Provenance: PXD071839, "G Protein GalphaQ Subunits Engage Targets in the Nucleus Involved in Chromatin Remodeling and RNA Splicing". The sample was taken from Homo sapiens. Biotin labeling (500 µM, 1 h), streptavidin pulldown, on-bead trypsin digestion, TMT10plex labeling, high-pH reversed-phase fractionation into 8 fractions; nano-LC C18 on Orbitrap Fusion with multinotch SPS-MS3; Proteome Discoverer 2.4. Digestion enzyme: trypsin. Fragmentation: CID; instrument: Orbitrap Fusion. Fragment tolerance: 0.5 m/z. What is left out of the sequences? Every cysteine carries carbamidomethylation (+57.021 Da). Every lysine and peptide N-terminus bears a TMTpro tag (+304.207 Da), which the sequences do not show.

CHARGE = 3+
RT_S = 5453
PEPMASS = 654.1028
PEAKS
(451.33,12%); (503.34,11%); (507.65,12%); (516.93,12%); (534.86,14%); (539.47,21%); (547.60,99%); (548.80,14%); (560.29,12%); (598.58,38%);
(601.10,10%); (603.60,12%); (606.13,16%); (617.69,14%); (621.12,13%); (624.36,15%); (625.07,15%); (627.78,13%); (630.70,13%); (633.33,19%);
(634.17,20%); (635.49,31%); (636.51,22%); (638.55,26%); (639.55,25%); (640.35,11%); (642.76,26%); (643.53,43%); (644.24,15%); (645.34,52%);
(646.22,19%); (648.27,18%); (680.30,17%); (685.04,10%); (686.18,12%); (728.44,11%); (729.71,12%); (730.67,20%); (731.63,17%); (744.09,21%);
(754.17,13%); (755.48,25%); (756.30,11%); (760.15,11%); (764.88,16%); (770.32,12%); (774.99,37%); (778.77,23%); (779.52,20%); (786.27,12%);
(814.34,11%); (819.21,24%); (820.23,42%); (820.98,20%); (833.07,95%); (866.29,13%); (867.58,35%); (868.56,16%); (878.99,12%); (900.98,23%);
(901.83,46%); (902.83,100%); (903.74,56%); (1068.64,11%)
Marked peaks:
451.33,y1
547.60,y4^2
729.71,y7^2
503.34,b2
867.58,b5
539.47,b7^2
755.48,b8^2
648.27,p-H2O^3
868.56,b5 iso1
Peptide: VVNLHPLKK [0.95]
PTMs: only the fixed ones
Elemental formula: C73[13C]21H161N17[15N]6O20
Calculated mass: 1959.2815 Da
Intensity explained: 17%
Bonds covered: 4 of 8
From protein: General transcription factor 3C polypeptide 1 (GTF3C1, Q12789)
Protein positions: 522-530
Precursor neutral mass: 1959.287 Da
Stretches of unproven order: V1-V2, N3-H5, P6-L7